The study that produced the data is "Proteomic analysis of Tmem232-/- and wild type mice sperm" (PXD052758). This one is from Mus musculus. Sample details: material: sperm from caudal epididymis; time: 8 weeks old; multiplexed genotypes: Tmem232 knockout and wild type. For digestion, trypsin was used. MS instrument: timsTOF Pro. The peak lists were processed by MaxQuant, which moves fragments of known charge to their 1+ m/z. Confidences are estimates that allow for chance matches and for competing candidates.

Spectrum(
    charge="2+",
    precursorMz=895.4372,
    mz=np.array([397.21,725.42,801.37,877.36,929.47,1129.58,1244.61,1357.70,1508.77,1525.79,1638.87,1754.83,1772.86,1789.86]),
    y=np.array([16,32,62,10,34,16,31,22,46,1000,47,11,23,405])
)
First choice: C[+47.9847]IPALDSLKPANEDQK (40%); alternatively something unlisted (60%)
Precursor neutral mass: 1788.860 Da
Assignments: {"1525.79": "y14", "1789.86": "p", "801.37": "y7", "1638.87": "y15", "1508.77": "y14-NH3", "929.47": "y8", "1244.61": "y11", "1357.70": "y12", "397.21": "internal-PALD", "1129.58": "y10"}